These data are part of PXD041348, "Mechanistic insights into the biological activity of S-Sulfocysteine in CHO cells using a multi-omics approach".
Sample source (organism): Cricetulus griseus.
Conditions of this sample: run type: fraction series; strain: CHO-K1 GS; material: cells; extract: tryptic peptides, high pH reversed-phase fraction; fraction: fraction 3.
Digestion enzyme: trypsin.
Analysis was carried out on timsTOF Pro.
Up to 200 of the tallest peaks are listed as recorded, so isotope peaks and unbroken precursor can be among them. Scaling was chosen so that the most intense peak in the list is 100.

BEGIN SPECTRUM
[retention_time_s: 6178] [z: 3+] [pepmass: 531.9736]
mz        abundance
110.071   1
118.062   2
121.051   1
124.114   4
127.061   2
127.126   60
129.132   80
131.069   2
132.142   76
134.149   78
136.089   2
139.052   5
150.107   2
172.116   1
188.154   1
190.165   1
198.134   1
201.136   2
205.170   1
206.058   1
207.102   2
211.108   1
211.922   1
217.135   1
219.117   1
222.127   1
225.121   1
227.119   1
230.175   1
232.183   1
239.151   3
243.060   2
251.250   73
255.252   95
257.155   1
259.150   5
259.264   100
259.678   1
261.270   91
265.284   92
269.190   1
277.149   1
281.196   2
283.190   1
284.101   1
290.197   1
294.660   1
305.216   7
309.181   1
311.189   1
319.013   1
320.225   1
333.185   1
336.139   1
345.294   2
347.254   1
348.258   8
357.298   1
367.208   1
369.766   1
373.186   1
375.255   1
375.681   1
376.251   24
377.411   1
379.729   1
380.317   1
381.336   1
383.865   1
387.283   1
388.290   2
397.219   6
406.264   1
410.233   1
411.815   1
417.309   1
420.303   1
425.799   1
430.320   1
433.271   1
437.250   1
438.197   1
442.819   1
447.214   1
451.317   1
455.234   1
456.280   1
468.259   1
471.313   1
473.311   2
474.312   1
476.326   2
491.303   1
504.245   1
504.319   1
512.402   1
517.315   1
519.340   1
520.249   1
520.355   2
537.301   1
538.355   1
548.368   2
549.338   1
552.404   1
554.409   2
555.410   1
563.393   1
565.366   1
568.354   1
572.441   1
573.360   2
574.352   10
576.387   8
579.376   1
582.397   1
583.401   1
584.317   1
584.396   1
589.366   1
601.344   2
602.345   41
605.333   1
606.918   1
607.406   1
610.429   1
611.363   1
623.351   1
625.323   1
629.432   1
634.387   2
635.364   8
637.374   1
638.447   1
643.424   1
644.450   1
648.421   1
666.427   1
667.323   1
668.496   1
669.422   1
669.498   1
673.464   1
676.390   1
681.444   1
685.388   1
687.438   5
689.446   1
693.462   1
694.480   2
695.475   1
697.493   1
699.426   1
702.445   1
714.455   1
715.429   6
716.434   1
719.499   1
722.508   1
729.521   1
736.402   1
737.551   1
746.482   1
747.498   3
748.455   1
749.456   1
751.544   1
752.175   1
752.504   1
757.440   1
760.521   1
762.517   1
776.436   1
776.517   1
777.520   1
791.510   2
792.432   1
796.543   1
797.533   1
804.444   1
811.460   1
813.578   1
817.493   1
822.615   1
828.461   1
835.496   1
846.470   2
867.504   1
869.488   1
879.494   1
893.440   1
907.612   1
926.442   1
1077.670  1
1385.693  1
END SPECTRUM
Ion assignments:
451.32	y(1) +K[+304.2071]
538.36	y(2) +S
635.36	y(3) +N[-17.0265]
748.46	y(4) +L
879.49	y(5) +M
376.25	b(1) +[+304.2071]-A
602.35	b(3) +PE
715.43	b(4) +I
846.47	b(5) +M
309.18	y(3)-H2O++
828.46	b(5)-H2O
348.26	a(1)
574.35	a(3)
687.44	a(4)
305.22	whole tag
127.13	reporter ion
129.13	reporter ion
132.14	reporter ion
134.15	reporter ion
716.43	b(4) isotope
Proposed peptide: [+304.2071]-APEIMLN[-17.0265]SK[+304.2071] (50%); or something unlisted (50%)